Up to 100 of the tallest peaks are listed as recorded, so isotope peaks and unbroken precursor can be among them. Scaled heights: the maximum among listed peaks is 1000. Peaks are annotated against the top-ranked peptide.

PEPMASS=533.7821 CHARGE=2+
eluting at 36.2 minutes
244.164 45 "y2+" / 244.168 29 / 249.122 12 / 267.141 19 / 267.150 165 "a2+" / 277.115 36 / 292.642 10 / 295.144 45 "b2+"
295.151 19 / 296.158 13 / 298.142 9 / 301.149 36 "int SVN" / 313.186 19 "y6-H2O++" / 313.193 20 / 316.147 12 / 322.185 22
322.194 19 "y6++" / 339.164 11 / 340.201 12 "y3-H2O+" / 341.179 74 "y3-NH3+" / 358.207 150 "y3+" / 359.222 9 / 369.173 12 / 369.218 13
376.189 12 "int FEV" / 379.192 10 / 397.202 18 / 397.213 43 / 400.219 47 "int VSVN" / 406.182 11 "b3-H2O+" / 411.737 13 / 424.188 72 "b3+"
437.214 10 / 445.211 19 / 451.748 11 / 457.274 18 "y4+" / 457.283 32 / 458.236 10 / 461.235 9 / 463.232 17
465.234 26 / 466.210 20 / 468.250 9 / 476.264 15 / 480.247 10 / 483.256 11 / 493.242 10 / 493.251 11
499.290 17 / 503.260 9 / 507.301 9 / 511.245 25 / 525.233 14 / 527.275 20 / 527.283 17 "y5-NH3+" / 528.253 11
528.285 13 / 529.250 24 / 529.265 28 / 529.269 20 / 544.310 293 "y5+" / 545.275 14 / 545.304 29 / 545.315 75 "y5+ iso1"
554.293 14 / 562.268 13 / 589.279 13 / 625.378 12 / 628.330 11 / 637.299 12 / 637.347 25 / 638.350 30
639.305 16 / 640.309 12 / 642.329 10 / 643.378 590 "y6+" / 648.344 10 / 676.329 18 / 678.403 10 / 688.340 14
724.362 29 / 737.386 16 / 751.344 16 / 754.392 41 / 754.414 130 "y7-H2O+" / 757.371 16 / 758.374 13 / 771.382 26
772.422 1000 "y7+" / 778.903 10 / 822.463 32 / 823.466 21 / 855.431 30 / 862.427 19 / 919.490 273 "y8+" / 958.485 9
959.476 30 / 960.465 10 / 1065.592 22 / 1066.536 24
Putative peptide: FFEVSVNPK
Assignment confidence: confident, 99%
Modified residues: none
Elemental formula: C51H75N11O14
Monoisotopic mass: 1065.5495 Da
Error: +0.1 ppm
Matched intensity: 69%
Bond coverage: 7 of 8
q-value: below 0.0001
Measured neutral mass: 1065.550 Da

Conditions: Taxon: Chryseobacterium nematophagum. Experimental condition: material: culture supernatant (secreted proteins); genotype: wild type; time: overnight culture; extract: TCA precipitation. Protein cleavage by trypsin. Analysis was carried out on timsTOF HT.